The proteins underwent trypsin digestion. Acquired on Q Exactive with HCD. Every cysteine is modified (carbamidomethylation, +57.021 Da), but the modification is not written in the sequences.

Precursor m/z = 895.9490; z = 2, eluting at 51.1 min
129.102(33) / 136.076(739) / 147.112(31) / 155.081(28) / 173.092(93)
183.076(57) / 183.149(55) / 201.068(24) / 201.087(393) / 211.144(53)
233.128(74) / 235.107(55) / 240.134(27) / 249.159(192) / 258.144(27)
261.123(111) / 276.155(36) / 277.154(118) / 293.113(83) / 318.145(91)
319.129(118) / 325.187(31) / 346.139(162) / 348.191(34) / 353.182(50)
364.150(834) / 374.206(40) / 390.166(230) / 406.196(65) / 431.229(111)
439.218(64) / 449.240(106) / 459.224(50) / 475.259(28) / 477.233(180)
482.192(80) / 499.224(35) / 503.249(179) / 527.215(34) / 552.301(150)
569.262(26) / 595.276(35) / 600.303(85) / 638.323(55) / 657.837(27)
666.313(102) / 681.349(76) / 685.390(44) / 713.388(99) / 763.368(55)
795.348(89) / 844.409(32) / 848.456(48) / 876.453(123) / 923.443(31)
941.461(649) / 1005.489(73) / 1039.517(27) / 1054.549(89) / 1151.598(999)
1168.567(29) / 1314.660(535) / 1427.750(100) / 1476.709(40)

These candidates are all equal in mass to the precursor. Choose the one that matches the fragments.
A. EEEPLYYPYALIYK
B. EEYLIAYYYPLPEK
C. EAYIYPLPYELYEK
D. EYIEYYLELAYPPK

Answer: C
Matched b and y fragment ions: 1 for A, 2 for B, 15 for C and 3 for D.

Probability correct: 0.99
Annotation:
y1-H2O 129.102
Y immonium 136.076
y1 147.112
a2 173.092
b2-H2O 183.076
PL-CO internal 183.149
b2 201.087
PL internal 211.144
YP-CO internal 233.128
AY internal 235.107
YI-CO internal 249.159
y2-H2O 258.144
YP internal 261.123
y2 276.155
YI internal 277.154
YE internal 293.113
b3-H2O 346.139
AYI internal 348.191
b3 364.150
IYP internal 374.206
PYE internal 390.166
YEL internal 406.196
y3 439.218
a4 449.240
b4-H2O 459.224
b4 477.233
LPYE internal 503.249
y4 552.301
YELY internal 569.262
PLPYE internal 600.303
y10²⁺ 657.837
PYELY internal 666.313
y5 681.349
PLPYEL internal 713.388
y6 844.409
y7-H2O 923.443
y7 941.461
y8 1054.549
y9 1151.598
y10 1314.660
y11 1427.750